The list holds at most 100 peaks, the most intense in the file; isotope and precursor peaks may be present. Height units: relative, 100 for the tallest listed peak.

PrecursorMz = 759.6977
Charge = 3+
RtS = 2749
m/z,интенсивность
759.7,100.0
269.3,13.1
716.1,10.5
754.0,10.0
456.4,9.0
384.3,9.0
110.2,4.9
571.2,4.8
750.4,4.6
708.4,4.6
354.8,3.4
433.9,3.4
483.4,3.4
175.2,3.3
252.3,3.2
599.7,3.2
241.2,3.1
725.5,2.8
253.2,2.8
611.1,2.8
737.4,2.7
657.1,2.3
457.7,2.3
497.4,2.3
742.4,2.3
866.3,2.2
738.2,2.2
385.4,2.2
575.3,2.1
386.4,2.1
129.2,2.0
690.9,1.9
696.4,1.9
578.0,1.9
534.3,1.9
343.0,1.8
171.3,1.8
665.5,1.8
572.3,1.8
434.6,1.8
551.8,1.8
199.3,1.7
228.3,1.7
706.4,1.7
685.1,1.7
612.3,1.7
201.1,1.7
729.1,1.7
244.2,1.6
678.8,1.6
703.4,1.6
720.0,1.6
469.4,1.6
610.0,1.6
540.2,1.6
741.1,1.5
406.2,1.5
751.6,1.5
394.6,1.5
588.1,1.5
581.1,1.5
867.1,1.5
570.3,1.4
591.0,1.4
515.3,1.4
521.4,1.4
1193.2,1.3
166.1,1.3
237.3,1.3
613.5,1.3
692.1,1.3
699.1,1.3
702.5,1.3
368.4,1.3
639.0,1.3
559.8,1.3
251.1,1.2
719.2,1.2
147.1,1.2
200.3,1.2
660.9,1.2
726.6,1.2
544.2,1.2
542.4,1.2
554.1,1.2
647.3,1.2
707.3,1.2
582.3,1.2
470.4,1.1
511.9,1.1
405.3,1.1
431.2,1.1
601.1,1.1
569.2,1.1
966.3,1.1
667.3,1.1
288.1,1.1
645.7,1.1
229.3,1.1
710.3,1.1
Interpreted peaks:
110.2  imm(H)
175.2  y1
241.2  a2
251.1  b2-H2O
269.3  b2
288.1  y2
384.3  b3
456.4  y4
497.4  b4
540.2  y10++
571.2  y5
572.3  y5 M+1
708.4  y6
716.1  y19+++
ID: MHDLNTDQENLVGTHDAPIR with an M+1 precursor, strong, 85%; none of these, very weak, 15%
Calculated monoisotopic mass: 2275.0651 Da
Explained intensity: 22%
Bonds covered: 10 of 19
Protein: Mitotic checkpoint protein BUB3 (Bub3, Q9WVA3)
Location: 81-100
Stretches of unproven order: N5-N10, L11-T14, A17-P18

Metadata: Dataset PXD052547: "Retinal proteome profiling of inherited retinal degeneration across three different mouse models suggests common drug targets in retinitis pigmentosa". Source organism: Mus musculus. The proteins had been digested by trypsin. Spectra from Orbitrap Fusion Lumos, fragmentation method HCD. Fragment tolerance: 0.5 m/z.